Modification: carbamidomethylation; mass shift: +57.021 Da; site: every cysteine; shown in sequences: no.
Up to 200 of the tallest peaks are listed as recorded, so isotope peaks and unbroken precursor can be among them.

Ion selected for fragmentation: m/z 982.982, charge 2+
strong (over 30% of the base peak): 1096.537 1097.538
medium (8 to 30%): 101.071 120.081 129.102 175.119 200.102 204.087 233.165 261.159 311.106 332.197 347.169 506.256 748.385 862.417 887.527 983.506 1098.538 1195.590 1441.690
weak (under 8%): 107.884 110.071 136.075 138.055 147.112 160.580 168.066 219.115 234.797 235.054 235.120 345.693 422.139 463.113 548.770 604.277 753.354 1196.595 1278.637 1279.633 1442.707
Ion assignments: y1 +R (175.119), y4 +TTE (506.256), y6 +LE (748.385), y7 +N (862.417), y9 +PH (1096.537), y9 2+ (548.770), y10 +V (1195.590), y12 2+ +YM(+15.99) (753.354), b2 +IF (261.159), b3 +A (332.197), y11-CH4SO (1278.637), b12-H2O (1441.690), a2 (233.165), internal AQ (200.102), internal PH (235.120), internal YM(+15.99) (311.106), internal FAQ (347.169), imm Q (101.071), imm H (110.071), imm F (120.081), imm Y (136.075), y9 13C (1097.538), y9 13C2 (1098.538), y10 13C (1196.595), y11-CH4SO 13C (1279.633)
ID: IFAQYM(+15.99)VPHNLETTER
Estimated confidence: very strong
Next best: none found
Modifications: oxidation on M6; Theoretical neutral mass: 1963.9462 Da; Intensity explained: 77%; Bonds covered: 9 of 15; From protein: Sister chromatid cohesion protein PDS5 homolog B (PDS5B, Q9NTI5); Residues: 458-473; Organism: Homo sapiens

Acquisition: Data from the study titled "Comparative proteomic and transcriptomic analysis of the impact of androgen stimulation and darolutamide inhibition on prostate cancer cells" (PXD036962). The specimen is from Homo sapiens. Sample conditions: strain: VCaP; material: prostate cancer cell line. Proteins were proteolysed with trypsin. Precursors were fragmented using HCD; instrument: Q Exactive Plus.